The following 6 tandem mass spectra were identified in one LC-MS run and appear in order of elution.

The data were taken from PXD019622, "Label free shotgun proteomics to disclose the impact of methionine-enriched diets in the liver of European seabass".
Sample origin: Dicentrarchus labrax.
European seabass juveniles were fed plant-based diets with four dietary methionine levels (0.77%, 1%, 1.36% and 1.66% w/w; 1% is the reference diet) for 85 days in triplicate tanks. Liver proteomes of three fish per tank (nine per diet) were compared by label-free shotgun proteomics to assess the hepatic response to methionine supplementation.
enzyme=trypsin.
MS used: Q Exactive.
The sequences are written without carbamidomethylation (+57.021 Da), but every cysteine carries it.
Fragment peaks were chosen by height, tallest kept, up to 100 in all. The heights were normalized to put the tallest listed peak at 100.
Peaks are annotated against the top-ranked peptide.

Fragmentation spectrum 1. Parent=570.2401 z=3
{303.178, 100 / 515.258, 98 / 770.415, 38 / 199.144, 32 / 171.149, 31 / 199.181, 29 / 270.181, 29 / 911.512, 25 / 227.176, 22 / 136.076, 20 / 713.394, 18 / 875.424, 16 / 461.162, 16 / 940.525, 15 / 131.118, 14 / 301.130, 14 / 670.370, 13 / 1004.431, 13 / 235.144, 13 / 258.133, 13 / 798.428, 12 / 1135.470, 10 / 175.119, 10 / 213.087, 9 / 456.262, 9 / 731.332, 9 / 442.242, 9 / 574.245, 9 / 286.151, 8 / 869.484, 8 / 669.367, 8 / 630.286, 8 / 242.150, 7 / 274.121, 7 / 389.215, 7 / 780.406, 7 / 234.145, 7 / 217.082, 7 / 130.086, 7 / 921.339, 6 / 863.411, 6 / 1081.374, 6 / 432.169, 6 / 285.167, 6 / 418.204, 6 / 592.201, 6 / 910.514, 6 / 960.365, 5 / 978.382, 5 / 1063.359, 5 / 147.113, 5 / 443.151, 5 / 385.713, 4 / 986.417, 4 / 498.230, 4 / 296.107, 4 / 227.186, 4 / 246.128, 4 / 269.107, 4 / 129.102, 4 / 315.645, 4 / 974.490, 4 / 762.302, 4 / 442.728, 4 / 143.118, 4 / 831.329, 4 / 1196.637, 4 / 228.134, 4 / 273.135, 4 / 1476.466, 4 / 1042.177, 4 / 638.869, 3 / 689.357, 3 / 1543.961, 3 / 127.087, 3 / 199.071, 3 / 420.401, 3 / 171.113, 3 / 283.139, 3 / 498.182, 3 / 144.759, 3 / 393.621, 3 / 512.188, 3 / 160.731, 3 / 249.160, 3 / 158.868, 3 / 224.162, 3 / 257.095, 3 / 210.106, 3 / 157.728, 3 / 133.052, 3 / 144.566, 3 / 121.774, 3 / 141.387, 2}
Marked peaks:
y1	175.119
y2	303.178
y3	418.204
y4	515.258
y4 2+	258.133
y5	630.286
y5 2+	315.645
y6	731.332
y9	1004.431
y10	1135.470
b2	274.121
b4	574.245
b6	762.302
b8	978.382
y2-H2O	285.167
y2-NH3	286.151
y4-NH3	498.230
y9-H2O	986.417
b7-H2O	831.329
b8-H2O	960.365
a2	246.128
int(YHM)	432.169
int(CYH)	461.162
int(CYHM)	592.201
imm. Y	136.076
Peptide candidates:
* ICYHMGSETDPDQR - 99%
Share of listed intensity explained: 40%; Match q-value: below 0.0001; Protein's organism: Dicentrarchus labrax

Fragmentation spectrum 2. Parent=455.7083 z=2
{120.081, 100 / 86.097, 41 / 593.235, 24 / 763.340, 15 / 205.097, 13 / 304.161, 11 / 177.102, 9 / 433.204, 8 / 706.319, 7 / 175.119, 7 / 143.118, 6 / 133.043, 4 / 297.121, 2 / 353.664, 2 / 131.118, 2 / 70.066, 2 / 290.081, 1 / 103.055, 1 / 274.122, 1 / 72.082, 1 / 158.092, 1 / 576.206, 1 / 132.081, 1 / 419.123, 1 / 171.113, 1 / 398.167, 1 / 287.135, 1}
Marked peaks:
y1	175.119
y2	304.161
y3	433.204
y4	593.235
y4 2+	297.121
y5	706.319
y5 2+	353.664
y6	763.340
b2	205.097
y1-NH3	158.092
y2-NH3	287.135
y4-NH3	576.206
a2	177.102
int(GL-CO)	143.118
int(GL)	171.113
int(LC)	274.122
int(CE)	290.081
int(CEE)	419.123
imm. L/I	86.097
imm. F	120.081
imm. C(cam)	133.043
Peptide candidates:
* FGLCEER - 99%
Share of listed intensity explained: 97%; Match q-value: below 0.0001; Protein's organism: Dicentrarchus labrax

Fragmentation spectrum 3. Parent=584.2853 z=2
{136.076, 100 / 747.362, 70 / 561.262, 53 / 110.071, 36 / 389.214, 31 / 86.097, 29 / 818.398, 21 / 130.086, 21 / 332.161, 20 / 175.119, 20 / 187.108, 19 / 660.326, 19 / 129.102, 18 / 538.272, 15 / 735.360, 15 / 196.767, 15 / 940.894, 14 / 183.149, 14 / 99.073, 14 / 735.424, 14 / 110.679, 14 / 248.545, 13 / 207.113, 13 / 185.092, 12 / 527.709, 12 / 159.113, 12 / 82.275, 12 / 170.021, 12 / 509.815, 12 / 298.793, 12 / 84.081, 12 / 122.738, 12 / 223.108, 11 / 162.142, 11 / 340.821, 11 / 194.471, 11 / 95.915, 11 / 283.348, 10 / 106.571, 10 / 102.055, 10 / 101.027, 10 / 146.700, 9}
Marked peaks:
y1	175.119
y3	389.214
y5	561.262
y6	660.326
y7	747.362
y8	818.398
b2	187.108
b3-H2O	332.161
a2	159.113
imm. Y	136.076
Peptide candidates:
* VSYASVGDVDR - 99%
Share of listed intensity explained: 45%; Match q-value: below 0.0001; Protein's organism: Dicentrarchus labrax

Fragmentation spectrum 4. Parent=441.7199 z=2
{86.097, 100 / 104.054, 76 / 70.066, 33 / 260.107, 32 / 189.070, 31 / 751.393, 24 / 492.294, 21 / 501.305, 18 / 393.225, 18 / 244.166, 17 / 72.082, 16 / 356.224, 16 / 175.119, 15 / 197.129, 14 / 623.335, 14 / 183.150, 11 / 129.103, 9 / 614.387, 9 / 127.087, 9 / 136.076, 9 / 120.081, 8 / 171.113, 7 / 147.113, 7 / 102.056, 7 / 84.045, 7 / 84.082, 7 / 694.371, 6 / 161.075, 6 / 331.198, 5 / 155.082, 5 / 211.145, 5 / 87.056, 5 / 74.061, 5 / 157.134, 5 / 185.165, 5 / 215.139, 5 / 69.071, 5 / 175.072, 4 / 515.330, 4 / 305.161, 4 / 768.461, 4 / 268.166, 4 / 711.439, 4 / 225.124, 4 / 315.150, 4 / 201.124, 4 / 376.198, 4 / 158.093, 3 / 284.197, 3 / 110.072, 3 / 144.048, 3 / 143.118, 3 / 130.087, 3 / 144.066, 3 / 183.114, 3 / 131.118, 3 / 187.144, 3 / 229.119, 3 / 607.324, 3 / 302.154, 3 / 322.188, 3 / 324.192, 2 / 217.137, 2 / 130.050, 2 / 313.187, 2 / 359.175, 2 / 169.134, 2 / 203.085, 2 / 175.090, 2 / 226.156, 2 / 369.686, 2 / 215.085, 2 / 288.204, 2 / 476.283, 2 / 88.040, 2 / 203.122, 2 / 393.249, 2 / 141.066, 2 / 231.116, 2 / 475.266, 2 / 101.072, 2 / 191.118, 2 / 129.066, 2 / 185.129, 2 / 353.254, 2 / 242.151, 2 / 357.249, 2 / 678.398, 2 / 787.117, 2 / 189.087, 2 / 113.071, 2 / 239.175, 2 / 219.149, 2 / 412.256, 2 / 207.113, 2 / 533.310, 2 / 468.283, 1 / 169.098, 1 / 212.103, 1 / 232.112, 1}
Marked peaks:
y1	175.119
y2	322.188
y3	393.225
y4	492.294
y5	623.335
y6	694.371
y7	751.393
y7 2+	376.198
b2	189.070
b3	260.107
y1-NH3	158.093
y2-NH3	305.161
y4-NH3	475.266
a2	161.075
a3	232.112
int(AMV)	302.154
int(GAMV)	359.175
imm. V	72.082
imm. M	104.054
imm. F	120.081
Peptide candidates:
* MGAMVAFR - 99%
Share of listed intensity explained: 39%; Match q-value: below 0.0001; Protein's organism: Dicentrarchus labrax

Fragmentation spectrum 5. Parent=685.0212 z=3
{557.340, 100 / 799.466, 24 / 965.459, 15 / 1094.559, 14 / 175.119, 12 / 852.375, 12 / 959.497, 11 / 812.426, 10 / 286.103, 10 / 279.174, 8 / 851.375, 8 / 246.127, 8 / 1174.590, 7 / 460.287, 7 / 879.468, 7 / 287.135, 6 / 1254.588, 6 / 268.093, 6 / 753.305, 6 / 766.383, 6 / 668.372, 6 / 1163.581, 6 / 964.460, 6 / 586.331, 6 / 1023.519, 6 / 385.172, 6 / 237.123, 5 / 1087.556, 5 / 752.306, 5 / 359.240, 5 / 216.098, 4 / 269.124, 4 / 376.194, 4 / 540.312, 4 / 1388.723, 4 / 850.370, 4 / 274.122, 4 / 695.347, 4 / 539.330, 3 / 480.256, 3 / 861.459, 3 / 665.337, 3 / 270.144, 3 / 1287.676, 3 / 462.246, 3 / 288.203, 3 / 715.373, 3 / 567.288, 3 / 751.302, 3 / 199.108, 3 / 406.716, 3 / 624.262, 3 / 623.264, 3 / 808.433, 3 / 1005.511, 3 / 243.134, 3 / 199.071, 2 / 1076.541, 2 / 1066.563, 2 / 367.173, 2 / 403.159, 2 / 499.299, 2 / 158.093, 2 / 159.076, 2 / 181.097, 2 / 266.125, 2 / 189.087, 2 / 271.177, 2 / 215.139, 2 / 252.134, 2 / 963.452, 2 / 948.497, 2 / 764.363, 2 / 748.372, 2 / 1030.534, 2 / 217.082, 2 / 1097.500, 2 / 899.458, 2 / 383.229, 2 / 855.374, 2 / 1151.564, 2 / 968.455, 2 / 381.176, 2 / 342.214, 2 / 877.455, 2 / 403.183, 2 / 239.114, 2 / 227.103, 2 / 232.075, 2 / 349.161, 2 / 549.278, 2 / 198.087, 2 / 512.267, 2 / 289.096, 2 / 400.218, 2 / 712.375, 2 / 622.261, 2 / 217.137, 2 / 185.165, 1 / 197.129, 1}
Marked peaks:
y1	175.119
y2	288.203
y3	359.240
y4	460.287
y5	557.340
y5 2+	279.174
y7	799.466
y8	959.497
y8 2+	480.256
y9	1030.534
y10	1087.556
y11	1174.590
y12	1287.676
y13	1388.723
b2	159.076
b3	287.135
b4	400.218
b7	665.337
b8	766.383
b9	879.468
b11	1023.519
b11 2+	512.267
b12	1094.559
b13	1254.588
y1-NH3	158.093
y2-NH3	271.177
y3-NH3	342.214
y5-H2O	539.330
y5-NH3	540.312
y6-H2O	668.372
b3-H2O	269.124
b8-H2O	748.372
b9-H2O	861.459
b10-H2O	948.497
b11-H2O	1005.511
b12-H2O	1076.541
a12	1066.563
int(PT-H2O)	181.097
int(TL-H2O)	197.129
int(SQ-H2O)	198.087
int(PT)	199.108
int(TL)	215.139
int(SQ)	216.098
int(EP)	227.103
int(AC)	232.075
int(HT)	239.114
int(LE)	243.134
int(CL-CO)	246.127
int(PTA-H2O)	252.134
int(GAH)	266.125
int(PTA)	270.144
int(CL)	274.122
int(GAC)	289.096
int(GAHT)	367.173
int(PTAL)	383.229
Peptide candidates:
* ASQIGAHTLSGACLEPTALR - 99%
Share of listed intensity explained: 66%; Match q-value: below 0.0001; Protein's organism: Dicentrarchus labrax

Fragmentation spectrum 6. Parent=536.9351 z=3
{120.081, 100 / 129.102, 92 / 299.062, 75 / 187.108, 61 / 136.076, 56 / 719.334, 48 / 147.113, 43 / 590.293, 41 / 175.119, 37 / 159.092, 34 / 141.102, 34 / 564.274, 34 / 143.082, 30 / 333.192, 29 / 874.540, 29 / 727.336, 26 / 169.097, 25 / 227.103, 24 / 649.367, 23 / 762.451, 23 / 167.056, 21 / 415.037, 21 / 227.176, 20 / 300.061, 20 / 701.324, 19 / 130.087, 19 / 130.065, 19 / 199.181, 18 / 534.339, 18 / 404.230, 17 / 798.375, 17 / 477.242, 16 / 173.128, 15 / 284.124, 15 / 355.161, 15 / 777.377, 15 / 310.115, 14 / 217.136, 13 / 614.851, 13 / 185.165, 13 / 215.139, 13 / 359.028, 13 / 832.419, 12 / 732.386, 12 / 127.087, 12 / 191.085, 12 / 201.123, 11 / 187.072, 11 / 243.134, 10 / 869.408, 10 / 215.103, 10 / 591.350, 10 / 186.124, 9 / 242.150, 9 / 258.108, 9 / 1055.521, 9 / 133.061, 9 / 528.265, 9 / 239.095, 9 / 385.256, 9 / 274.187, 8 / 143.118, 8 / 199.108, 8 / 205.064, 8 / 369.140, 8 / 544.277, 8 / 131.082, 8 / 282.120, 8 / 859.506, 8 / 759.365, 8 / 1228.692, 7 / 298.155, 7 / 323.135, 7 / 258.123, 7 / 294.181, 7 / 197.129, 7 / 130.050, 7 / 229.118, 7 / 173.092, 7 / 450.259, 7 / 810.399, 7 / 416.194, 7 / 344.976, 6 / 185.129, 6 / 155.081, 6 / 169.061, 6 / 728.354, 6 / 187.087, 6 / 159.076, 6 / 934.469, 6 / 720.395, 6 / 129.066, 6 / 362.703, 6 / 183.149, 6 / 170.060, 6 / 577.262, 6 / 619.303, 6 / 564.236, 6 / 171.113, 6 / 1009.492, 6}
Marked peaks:
y1	147.113
y2	333.192
y3	404.230
y5	590.293
y6	719.334
y7	832.419
b7	777.377
y1-H2O	129.102
y1-NH3	130.087
y6-H2O	701.324
b7-H2O	759.365
int(GEA)	258.108
imm. F	120.081
imm. W	159.092
Peptide candidates:
* IKEGDFSLEGEAWK - 90%
Share of listed intensity explained: 29%; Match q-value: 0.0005; Protein's organism: Dicentrarchus labrax